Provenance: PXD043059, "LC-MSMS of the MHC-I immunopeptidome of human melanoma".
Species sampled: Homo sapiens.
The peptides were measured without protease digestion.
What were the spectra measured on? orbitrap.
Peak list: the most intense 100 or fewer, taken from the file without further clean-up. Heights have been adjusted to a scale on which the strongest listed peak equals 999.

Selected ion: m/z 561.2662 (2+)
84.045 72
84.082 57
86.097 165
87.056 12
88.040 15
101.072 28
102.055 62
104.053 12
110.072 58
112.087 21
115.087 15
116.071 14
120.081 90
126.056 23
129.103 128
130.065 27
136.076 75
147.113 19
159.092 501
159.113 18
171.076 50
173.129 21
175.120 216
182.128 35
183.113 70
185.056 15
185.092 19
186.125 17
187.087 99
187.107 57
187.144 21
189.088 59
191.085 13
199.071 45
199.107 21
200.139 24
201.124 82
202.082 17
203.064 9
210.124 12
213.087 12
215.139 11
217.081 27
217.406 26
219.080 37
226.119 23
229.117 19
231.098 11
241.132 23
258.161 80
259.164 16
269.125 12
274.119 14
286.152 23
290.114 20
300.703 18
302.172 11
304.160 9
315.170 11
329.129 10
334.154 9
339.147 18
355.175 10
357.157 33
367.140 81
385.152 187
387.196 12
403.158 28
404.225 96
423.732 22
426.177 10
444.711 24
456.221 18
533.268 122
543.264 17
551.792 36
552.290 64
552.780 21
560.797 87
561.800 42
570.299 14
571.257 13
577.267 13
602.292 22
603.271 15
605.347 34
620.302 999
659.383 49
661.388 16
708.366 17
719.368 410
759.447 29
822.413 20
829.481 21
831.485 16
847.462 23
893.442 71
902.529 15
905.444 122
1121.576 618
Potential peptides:
* ESWVSETQR - 99%
Modified residues: none | Molecular formula: C47H72N14O18 | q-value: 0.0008 | Observed mass: 1120.518 Da | Residues the ladder does not order: E1-S2, T7-Q8
Assigned peaks: y1 175.120, y3 404.225, y4 533.268, y5 620.302, y6 719.368, y7 905.444, b2 217.081, b3 403.158, y2-NH3 286.152, y3-NH3 387.196, y5-H2O 602.292, y5-NH3 603.271, y7-NH3^2 444.711, b2-H2O 199.071, b3-H2O 385.152, b5-H2O 571.257, a1 102.055, a2 189.088, internal VS-CO 159.113, internal VS 187.107, internal ET-H2O 213.087, internal ET 231.098, internal SW 274.119, imm(E-H2O) 84.045, imm(Q) 101.072, imm(R-NH3) 112.087, imm(W) 159.092